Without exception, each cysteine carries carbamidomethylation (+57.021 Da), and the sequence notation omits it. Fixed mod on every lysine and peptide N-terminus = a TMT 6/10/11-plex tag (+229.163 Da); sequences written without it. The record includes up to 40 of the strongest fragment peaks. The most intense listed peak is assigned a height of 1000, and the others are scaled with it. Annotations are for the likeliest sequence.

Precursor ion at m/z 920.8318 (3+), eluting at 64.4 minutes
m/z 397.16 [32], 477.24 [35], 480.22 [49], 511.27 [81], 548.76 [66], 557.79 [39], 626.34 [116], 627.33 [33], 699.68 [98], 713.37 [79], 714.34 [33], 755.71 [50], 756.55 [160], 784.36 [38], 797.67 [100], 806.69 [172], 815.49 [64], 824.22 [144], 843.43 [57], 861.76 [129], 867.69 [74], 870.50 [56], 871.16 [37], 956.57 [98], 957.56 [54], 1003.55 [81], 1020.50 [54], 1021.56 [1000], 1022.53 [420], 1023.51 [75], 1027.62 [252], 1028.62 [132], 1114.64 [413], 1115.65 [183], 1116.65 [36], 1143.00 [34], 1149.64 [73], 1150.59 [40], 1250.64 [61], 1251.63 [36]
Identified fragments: 477.24: y2 | 511.27: y8(2+) | 626.34: b4-NH3 | 627.33: b4-NH3 iso1 | 699.68: b11(2+) | 797.67: b13-H2O(2+) | 806.69: b13(2+) | 824.22: y13(2+) | 843.43: b6 | 861.76: b14-H2O(2+) | 867.69: y14(2+) | 870.50: b14(2+) | 956.57: b7 | 957.56: b7 iso1 | 1003.55: y8-H2O | 1021.56: y8 | 1022.53: y8 iso1 | 1027.62: b8 | 1028.62: b8 iso1 | 1114.64: b9 | 1115.65: b9 iso1 | 1149.64: y9 | 1150.59: y9 iso1 | 1250.64: y10 | 1251.63: y10 iso1
Best candidate: LTAQEALASPWLTQPSDSSATK
Confidence: 0.90
Theoretical neutral mass: 2759.4747 Da
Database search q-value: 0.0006
Source protein: Protein kinase domain-containing protein (PECAL_2P14940, A0A8J2SAY2)
Position in protein: 291-312
Measured neutral mass: 2759.474 Da
Residues whose order the peaks leave open: L1-A6, P10-W11, P15-A20, T21-K22

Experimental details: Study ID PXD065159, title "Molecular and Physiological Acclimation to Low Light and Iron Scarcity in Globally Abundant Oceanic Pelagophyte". The sample was prepared from Pelagomonas calceolata. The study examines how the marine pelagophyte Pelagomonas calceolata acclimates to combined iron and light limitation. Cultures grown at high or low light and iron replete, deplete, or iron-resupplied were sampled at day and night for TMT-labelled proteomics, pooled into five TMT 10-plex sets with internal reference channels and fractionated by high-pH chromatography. Sample details: strain: CCMP1756; material: cells; medium: Aquil synthetic seawater; mixed conditions: iron replete, deplete and resupply at high and low light, day and night, plus pooled reference; fraction: 4. Digest: trypsin. Instrument: LTQ Orbitrap Velos, CID. Fragments were measured at unit resolution, so match them within 0.5 m/z.